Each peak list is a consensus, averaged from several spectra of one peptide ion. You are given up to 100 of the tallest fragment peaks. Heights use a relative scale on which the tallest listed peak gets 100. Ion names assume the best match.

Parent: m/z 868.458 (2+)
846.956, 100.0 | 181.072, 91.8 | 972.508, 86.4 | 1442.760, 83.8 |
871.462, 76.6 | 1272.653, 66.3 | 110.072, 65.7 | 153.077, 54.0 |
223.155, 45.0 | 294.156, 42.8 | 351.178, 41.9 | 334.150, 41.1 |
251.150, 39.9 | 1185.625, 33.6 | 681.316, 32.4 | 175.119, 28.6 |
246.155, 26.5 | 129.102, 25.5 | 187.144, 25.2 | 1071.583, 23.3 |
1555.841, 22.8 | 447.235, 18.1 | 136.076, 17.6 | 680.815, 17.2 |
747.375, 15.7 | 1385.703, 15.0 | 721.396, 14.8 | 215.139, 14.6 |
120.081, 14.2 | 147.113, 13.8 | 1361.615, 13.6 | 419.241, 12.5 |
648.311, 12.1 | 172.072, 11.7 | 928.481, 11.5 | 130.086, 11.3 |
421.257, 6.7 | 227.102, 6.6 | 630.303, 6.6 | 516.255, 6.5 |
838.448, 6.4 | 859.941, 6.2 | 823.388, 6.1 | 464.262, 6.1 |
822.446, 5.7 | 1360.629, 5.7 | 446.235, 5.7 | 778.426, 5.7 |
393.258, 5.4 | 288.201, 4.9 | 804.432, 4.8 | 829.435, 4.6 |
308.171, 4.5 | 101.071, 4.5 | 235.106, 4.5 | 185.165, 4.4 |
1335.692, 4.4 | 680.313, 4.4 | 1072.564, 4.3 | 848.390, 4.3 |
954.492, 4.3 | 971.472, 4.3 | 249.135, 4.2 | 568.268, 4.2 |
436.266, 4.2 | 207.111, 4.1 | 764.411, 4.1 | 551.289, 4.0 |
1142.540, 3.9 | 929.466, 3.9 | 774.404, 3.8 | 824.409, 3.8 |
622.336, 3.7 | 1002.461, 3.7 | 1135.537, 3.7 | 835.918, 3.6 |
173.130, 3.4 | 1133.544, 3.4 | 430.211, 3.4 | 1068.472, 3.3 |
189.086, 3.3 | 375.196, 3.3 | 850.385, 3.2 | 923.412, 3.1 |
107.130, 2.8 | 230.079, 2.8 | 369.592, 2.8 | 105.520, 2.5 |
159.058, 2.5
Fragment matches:
175.119	y1 +R
246.155	y2 +A
375.196	y3 +E
446.235	y4 +A
774.404	y7 +TQV
871.462	y8 +P
972.508	y9 +T
1071.583	y10 +V
1185.625	y11 +N
1272.653	y12 +S
1442.760	y14 +GL
1555.841	y15 +I
778.426	y15^2
181.072	b1 +(+43.01)-H
294.156	b2 +I
351.178	b3 +G
464.262	b4 +L
551.289	b5 +S
764.411	b7 +NV
954.492	y9-H2O
648.311	b6-NH3
747.375	b7-NH3
153.077	a1
436.266	a4
859.941	parent-NH3^2
101.071	Q immonium
110.072	H immonium
Candidates, best first:
1) (+43.01)-HIGLSNVTPTQVAEAR	99%
Mods: carbamylation on the N-terminus; Chemical formula: C73H122N24O25; Theoretical neutral mass: 1734.9013 Da; Cleavages seen: 13 of 15; Source protein: Pyridoxine 4-dehydrogenase (pdxI, P25906); Location: 158-173; Organism: Escherichia coli; Order not shown by the fragments: T10-V12

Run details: The sample analysed here came from Escherichia coli. Dissociation method: HCD.